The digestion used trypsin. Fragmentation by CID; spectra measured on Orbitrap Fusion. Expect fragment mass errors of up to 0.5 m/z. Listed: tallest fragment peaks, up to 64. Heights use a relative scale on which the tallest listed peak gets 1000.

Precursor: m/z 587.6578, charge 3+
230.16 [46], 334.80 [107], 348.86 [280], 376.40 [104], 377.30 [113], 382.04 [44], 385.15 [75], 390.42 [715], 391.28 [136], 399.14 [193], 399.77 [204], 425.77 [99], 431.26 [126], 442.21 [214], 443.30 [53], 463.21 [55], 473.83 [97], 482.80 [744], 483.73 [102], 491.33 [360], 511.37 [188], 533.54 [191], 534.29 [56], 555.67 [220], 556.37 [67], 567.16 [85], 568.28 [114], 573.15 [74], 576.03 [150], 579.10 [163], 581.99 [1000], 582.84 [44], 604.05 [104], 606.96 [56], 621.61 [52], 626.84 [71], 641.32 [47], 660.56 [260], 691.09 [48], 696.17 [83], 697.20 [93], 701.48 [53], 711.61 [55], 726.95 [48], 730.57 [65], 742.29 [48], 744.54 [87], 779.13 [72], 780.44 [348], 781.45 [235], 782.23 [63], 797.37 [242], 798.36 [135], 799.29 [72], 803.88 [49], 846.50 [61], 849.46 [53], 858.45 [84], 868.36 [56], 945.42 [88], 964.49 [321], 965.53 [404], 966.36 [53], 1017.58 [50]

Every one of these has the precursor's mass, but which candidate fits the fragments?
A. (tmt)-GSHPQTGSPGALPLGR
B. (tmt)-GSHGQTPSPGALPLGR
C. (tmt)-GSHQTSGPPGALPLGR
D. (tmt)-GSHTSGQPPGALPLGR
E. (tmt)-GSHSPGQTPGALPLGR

(tmt)-GSHGQTPSPGALPLGR, labeled B.

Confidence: 0.99
Assigned peaks: p-H2O^3 at 581.99, y10^2 at 482.80, y8^2 or b6-H2O^2 at 390.42, b8^2 at 491.33, y8 at 780.44, y10 at 964.49, b5^2 at 348.86, b12^2 at 660.56, b6 at 797.37, y4 at 442.21, b6^2 at 399.14, y11^2 at 533.54, b3 at 511.37, b6 M+1 at 798.36, b4 or b10^2 at 568.28, b11^2 at 604.05, y10-H2O^2 at 473.83, y9-H2O at 849.46, y4 M+1 at 443.30